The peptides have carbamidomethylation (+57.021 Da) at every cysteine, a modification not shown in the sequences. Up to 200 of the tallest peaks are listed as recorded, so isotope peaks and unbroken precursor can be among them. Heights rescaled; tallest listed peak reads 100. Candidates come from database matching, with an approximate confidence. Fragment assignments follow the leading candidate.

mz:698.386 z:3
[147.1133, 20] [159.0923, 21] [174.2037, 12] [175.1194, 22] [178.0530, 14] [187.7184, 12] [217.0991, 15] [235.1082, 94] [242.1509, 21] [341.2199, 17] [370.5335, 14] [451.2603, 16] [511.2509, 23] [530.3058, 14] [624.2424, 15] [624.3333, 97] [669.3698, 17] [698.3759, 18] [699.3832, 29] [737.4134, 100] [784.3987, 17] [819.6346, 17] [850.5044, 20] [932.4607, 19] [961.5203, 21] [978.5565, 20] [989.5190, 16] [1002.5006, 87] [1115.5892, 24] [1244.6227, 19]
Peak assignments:
mz,ion
147.1133,y1 +K
511.2509,y4 +NSY
624.3333,y5 +I
737.4134,y6 +L
850.5044,y7 +L
978.5565,y8 +Q
784.3987,b7
1002.5006,b9 +FA
1115.5892,b10 +L
961.5203,y8-NH3
235.1082,a2
242.1509,internal LQ
341.2199,internal LIN
Potential peptides:
1) DFASLHLFALQLLINSYK (90%)
PTMs: none
Chemical formula: C100H153N23O26
Calculated mass: 2092.1357 Da
Share of listed intensity explained: 66%
Backbone bonds with an ion: 8 of 17
Observed mass: 2092.136 Da
Order not fixed by the main ion series: D1-L7, F8-A9, N15-Y17

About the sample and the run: Sampled organism(s): Nematostella vectensis. For digestion, trypsin was used. MS instrument: Q Exactive. Processing: isotope clusters collapsed and converted to charge 1; other peaks left as measured.